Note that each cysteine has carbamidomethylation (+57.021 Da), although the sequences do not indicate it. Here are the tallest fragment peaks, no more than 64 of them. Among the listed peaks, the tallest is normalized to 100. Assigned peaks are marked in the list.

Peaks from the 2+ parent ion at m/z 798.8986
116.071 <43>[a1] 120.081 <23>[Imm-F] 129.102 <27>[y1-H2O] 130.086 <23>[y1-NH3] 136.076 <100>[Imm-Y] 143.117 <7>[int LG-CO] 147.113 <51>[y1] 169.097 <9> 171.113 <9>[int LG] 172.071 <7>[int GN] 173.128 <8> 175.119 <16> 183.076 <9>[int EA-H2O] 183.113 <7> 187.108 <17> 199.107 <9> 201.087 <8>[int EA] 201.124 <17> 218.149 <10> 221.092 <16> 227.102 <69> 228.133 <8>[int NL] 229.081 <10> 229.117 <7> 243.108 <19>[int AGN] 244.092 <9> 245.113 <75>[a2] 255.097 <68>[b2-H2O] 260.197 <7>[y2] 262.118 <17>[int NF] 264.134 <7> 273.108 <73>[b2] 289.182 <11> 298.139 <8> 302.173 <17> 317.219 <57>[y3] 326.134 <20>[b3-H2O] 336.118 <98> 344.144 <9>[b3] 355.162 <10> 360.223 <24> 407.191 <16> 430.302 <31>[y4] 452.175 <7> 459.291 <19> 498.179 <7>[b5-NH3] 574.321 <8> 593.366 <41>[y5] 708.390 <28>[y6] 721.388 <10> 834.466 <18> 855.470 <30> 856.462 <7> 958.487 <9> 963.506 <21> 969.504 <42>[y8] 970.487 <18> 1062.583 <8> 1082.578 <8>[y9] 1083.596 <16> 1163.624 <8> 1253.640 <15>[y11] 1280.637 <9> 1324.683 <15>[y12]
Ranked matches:
1) [Acetyl]-TEAGNLNFDYLGLK (possible)

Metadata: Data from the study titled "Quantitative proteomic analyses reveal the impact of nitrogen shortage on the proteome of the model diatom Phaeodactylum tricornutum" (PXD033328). Biological source: Phaeodactylum tricornutum. Recorded for this sample: strain: Pt1 CCMP2561; material: cells; time: 7 days. Protein cleavage by trypsin. Instrument and fragmentation method: Q Exactive HF, HCD.